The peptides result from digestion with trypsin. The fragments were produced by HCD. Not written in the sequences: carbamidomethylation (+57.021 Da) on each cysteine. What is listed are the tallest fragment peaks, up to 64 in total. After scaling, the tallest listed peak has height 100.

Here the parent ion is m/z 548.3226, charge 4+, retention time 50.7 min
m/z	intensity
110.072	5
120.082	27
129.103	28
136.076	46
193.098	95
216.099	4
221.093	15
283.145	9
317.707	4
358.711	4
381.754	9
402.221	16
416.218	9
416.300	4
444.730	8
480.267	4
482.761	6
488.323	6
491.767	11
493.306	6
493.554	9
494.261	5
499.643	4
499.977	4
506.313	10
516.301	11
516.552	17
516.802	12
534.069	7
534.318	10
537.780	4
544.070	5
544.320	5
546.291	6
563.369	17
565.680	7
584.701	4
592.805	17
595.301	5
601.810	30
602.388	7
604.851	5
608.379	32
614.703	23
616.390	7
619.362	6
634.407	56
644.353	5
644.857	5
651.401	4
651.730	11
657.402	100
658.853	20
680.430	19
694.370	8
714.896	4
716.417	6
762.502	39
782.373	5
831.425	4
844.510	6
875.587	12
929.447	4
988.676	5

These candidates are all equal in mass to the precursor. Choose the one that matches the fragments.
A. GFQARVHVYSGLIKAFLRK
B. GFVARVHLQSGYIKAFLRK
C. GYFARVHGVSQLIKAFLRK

C, sequence GYFARVHGVSQLIKAFLRK.

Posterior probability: 0.99
Assigned peaks: H immonium at 110.072 | F immonium at 120.082 | y1-18 at 129.103 | Y immonium at 136.076 | a2 at 193.098 | SQ internal at 216.099 | b2 at 221.093 | y5^2 at 317.707 | y6^2 at 381.754 | b7^2 at 416.218 | y3 at 416.300 | b8^2 at 444.730 | y17^4 at 493.306 | y17^4 13C at 493.554 | b9^2 at 494.261 | y13^3 at 499.643 | y13^3 13C at 499.977 | y18^4 at 534.069 | y18^4 13C at 534.318 | b10^2 at 537.780 | prec-17^4 at 544.070 | prec-17^4 13C at 544.320 | y4 at 563.369 | y15^3 at 584.701 | b11-18^2 at 592.805 | b5 at 595.301 | b11^2 at 601.810 | y10^2 at 602.388 | y16^3 at 608.379 | y5 at 634.407 | y17^3 at 657.402 | y12^2 at 680.430 | b6 at 694.370 | b13^2 at 714.896 | y6 at 762.502 | b7 at 831.425 | y7 at 875.587 | y8 at 988.676
Likely also present: KYFEVDFPMIVTR, 3+, precursor 548.95. Ions: y4 at 488.323 | y5 at 619.362 | y6 at 716.417 | b6 at 782.373 | b7 at 929.447